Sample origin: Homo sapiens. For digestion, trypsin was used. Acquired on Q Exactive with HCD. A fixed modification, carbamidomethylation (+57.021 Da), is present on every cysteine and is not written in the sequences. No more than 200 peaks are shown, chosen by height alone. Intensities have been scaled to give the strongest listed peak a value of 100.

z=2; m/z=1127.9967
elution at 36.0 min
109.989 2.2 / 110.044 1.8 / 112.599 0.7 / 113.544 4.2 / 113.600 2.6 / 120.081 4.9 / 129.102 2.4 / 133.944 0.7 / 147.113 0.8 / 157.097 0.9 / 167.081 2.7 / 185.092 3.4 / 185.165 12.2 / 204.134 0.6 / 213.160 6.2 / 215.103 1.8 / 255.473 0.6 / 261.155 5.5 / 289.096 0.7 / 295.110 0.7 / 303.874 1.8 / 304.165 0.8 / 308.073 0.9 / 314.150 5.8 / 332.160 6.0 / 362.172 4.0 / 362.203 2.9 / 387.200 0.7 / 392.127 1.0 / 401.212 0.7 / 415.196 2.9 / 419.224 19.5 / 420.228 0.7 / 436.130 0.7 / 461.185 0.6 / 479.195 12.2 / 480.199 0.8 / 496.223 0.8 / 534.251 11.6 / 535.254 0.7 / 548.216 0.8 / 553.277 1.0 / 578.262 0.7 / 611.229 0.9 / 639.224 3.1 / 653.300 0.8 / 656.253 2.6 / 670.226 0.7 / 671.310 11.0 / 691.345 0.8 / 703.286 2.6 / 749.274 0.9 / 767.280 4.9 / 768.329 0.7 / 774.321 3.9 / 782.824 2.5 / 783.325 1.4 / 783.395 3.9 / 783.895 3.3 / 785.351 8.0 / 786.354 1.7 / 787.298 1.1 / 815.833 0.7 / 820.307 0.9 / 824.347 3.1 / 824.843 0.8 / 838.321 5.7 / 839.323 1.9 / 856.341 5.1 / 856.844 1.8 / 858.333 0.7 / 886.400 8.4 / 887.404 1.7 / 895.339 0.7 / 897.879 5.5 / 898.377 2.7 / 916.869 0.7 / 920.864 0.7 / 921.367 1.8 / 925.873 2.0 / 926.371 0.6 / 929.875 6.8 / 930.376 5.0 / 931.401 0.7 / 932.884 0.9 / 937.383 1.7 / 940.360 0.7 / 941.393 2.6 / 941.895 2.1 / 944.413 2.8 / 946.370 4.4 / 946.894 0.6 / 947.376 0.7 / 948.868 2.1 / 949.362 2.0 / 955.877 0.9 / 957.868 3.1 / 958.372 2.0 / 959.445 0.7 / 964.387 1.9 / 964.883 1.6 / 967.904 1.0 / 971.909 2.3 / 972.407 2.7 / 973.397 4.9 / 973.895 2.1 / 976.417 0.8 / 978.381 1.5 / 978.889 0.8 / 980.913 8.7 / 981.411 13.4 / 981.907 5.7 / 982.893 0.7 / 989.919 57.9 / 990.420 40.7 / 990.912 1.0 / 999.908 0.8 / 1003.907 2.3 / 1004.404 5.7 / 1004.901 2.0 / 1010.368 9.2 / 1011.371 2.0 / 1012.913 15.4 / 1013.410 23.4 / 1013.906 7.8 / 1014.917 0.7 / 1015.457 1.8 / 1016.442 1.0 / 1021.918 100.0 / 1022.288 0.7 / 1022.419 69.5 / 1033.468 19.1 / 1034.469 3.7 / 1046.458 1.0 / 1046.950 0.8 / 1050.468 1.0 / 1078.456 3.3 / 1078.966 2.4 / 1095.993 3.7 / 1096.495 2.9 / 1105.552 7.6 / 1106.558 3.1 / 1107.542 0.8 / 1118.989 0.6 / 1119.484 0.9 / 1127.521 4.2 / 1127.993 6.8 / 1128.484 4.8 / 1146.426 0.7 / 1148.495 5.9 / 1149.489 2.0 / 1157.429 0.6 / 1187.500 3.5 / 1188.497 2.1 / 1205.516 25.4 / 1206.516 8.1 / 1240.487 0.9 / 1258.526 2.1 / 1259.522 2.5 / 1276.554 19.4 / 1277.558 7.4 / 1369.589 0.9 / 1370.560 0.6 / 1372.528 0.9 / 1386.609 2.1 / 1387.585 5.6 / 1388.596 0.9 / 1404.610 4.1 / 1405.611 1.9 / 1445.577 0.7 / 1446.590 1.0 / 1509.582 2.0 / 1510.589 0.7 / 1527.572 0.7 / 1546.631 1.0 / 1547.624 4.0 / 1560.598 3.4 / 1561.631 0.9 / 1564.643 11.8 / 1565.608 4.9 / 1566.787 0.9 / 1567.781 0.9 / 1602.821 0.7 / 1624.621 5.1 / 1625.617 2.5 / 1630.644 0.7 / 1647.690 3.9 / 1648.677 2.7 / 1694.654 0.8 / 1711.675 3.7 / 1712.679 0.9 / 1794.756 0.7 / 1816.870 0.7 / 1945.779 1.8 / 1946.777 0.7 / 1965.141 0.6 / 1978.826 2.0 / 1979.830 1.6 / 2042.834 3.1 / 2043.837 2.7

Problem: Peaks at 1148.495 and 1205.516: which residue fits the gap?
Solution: A difference of 57.021 is observed; it matches glycine (G), residue mass 57.021.

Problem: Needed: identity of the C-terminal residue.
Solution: That is lysine (K).

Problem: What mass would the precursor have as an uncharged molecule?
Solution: 2253.979 Da, i.e. (m/z − 1.00728) × 2.

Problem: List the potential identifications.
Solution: VIPSFM[Oxidation]CQAGDFTNHN[Deamidated]GTGGK, probability 0.99

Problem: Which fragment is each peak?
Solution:
imm F: 120.081
y1-H2O: 129.102
y1: 147.113
internal PS-CO: 157.097
internal PS-H2O: 167.081
internal PS: 185.092
a2: 185.165
y2: 204.134
b2: 213.160
y3: 261.155
internal CQ: 289.096
internal FM[Oxidation]: 295.110
internal M[Oxidation]C: 308.073
internal PSF-H2O: 314.150
internal PSF: 332.160
y4: 362.203
y5-H2O: 401.212
y5: 419.224
y5 iso1: 420.228
internal M[Oxidation]CQ: 436.130
internal PSFM[Oxidation]: 479.195
internal PSFM[Oxidation] iso1: 480.199
y6: 534.251
y6 iso1: 535.254
internal PSFM[Oxidation]C: 639.224
y7-H2O: 653.300
y7: 671.310
b6: 691.345
internal PSFM[Oxidation]CQ: 767.280
y8-NH3: 768.329
y15^2: 782.824
y15^2 iso1: 783.325
y8: 785.351
y8 iso1: 786.354
y16-CH4SO^2: 824.347
y16-CH4SO^2 iso1: 824.843
y16^2: 856.341
y16^2 iso1: 856.844
y9: 886.400
y9 iso1: 887.404
y17-CH4SO^2: 897.879
y17-CH4SO^2 iso1: 898.377
y17-H2O^2: 920.864
y17-NH3^2: 921.367
y17^2: 929.875
y17^2 iso1: 930.376
y18-CH4SO^2: 941.393
y18-CH4SO^2 iso1: 941.895
y18-H2O^2: 964.387
y18-H2O^2 iso1: 964.883
y18^2: 973.397
y18^2 iso1: 973.895
y19-CH4SO^2: 989.919
y19-CH4SO^2 iso1: 990.420
y19-H2O^2: 1012.913
y19-NH3^2: 1013.410
y19-NH3^2 iso1: 1013.906
y10-H2O: 1015.457
y10-NH3: 1016.442
y19^2: 1021.918
y19^2 iso1: 1022.419
y10: 1033.468
y10 iso1: 1034.469
y20-CH4SO^2: 1046.458
y20-CH4SO^2 iso1: 1046.950
b9: 1050.468
y20^2: 1078.456
y20^2 iso1: 1078.966
prec-CH4SO^2: 1095.993
prec-CH4SO^2 iso1: 1096.495
prec-H2O^2: 1118.989
prec-H2O^2 iso1: 1119.484
prec^2: 1127.993
y11: 1148.495
y11 iso1: 1149.489
y12-H2O: 1187.500
y12-H2O iso1: 1188.497
y12: 1205.516
y12 iso1: 1206.516
y13-NH3: 1259.522
y13: 1276.554
y13 iso1: 1277.558
b12: 1369.589
y14-H2O: 1386.609
y14-NH3: 1387.585
y14-NH3 iso1: 1388.596
y14: 1404.610
y14 iso1: 1405.611
y15-H2O: 1546.631
y15-NH3: 1547.624
y15: 1564.643
y16-NH3: 1694.654
y16: 1711.675
y16 iso1: 1712.679
y17-CH4SO: 1794.756
y18: 1945.779
y18 iso1: 1946.777
y19-CH4SO: 1978.826
y19-CH4SO iso1: 1979.830
y19: 2042.834
y19 iso1: 2043.837

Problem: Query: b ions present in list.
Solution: b2, b6, b9 and b12.

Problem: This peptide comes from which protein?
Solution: Peptidyl-prolyl cis-trans isomerase F, mitochondrial (PPIF, P30405), residues 98 to 118.

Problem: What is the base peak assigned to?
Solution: mz=1021.918; ion=y19^2; description=the last 19 residues (PSFMCQAGDFTNHNGTGGK), charge 2+